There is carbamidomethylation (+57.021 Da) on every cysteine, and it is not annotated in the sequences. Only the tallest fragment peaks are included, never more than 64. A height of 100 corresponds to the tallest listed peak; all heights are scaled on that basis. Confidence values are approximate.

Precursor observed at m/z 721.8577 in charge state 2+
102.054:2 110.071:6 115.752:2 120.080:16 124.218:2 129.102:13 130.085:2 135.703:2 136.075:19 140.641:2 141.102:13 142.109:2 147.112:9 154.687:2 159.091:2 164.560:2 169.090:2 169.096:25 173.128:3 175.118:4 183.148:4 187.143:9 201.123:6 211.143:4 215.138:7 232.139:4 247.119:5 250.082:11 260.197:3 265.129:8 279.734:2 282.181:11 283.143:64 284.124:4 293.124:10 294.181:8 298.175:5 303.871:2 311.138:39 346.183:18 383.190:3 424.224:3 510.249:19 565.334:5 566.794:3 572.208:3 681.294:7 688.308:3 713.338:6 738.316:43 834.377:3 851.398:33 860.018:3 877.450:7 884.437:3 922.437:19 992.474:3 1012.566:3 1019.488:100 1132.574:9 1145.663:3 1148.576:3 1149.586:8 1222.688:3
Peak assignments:
175.12  y1 +R
232.14  y2 +G
346.18  y3 +N
681.29  y6 +GYD
738.32  y7 +G
851.40  y8 +L
922.44  y9 +A
1019.49  y10 +P
510.25  y10^2+
1132.57  y11 +L
566.79  y11^2+
311.14  b2 +FY
424.22  b3 +L
834.38  y8-NH3
283.14  a2
713.34  p-NH3^2+
141.10  int. PA-CO
169.10  int. PA
183.15  int. LP-CO
211.14  int. LP
282.18  int. LPA
120.08  immonium F
136.08  immonium Y
Putative IDs:
1) FYLPALGGYDNGR - confident, 99%
Mods: none
Molecular formula: C67H95N17O19
Intensity explained: 72%
Bond coverage: 9 of 12
Protein: Fimbrillin family protein (PIOMA14_I_0379, A0A0S3UHL0)
Protein positions: 448-460
Organism: Prevotella intermedia
Measured neutral mass: 1441.701 Da
Order not fixed by the main ion series: F1-Y2, G8-D10

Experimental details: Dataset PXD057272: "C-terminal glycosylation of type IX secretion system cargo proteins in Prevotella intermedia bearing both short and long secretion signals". Organism: Prevotella intermedia ATCC 25611 = DSM 20706. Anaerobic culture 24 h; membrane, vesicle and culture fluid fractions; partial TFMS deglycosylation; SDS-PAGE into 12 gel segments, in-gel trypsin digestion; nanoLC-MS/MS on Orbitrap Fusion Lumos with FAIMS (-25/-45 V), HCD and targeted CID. The sample: strain: ATCC 25611; medium: brain-heart infusion and tryptic soy broth with hemin, vitamin K and cysteine; time: 24 h growth. For digestion, trypsin was used. The mass spectrometer used for acquisition was Orbitrap Fusion Lumos.